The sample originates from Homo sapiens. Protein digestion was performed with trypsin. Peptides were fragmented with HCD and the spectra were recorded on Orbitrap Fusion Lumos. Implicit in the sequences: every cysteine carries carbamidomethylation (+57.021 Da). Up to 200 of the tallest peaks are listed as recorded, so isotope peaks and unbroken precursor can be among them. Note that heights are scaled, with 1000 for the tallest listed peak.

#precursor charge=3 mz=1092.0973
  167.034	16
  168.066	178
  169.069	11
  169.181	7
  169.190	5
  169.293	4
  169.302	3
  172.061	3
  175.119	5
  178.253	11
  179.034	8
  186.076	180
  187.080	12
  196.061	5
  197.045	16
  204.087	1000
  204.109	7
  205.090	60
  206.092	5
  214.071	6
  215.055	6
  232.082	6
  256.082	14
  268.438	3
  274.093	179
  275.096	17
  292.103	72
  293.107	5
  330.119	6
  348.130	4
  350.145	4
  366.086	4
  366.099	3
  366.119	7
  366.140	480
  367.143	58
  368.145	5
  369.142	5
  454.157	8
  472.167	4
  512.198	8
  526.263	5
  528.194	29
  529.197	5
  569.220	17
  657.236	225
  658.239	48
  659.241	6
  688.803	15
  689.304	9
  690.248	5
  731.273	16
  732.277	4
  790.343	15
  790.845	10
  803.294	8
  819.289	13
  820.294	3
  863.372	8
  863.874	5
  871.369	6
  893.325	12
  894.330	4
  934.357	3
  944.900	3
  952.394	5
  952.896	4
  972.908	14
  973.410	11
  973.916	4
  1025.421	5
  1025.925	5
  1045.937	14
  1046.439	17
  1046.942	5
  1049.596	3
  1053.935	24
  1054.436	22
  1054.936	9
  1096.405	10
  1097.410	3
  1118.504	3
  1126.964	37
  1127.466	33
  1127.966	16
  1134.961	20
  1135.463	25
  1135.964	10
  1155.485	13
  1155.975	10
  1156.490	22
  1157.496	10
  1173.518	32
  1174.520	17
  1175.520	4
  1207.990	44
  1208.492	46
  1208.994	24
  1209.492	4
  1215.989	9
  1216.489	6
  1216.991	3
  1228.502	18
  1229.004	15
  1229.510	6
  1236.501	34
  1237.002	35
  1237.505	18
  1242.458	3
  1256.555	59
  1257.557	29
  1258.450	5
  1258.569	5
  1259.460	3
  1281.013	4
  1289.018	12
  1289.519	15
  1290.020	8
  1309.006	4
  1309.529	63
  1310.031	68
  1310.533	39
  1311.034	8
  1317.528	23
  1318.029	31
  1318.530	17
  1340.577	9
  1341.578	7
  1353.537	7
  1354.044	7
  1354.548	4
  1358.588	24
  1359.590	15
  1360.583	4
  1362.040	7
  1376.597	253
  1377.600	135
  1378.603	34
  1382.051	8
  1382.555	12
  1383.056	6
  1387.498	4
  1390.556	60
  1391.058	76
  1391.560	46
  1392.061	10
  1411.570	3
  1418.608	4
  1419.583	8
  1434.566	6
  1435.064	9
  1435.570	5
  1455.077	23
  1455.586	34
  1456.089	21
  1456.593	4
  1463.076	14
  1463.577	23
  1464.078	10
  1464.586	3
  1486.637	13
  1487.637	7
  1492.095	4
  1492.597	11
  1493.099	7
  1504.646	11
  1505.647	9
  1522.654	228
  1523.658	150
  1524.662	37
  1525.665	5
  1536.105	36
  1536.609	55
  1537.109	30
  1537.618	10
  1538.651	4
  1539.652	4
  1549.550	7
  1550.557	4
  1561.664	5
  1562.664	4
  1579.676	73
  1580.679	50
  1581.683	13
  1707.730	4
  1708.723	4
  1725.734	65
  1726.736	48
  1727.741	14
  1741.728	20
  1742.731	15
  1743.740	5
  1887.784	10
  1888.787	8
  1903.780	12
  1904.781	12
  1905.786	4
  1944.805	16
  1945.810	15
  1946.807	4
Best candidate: no reliable match
Observed mass: 3273.270 Da